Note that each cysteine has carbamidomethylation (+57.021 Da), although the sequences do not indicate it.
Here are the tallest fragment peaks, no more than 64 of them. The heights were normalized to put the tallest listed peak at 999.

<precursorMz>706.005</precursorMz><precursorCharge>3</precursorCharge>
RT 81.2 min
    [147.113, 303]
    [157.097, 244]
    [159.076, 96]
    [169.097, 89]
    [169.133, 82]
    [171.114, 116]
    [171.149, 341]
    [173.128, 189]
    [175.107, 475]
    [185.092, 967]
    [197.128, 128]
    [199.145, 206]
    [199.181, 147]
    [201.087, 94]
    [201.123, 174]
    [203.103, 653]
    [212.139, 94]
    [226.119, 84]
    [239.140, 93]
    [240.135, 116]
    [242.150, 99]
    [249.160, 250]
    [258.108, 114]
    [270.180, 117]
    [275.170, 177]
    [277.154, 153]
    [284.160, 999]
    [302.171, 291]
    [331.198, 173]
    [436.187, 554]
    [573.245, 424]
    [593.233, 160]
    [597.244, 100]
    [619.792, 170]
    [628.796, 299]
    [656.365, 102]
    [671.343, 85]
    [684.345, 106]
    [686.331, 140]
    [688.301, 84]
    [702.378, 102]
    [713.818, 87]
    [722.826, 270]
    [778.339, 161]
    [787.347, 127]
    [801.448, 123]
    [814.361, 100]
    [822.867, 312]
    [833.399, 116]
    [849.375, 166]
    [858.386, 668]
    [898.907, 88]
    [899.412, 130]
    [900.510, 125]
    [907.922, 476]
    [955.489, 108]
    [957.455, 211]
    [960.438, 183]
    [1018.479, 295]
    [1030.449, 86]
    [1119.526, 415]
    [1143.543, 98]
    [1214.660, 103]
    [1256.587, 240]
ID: no reliable match
Measured neutral mass: 2114.993 Da

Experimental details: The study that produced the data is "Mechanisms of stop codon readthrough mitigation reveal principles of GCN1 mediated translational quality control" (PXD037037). The study covers Caenorhabditis elegans and Homo sapiens. Proteins were digested with trypsin. Instrument: Q Exactive HF (fragmentation by HCD).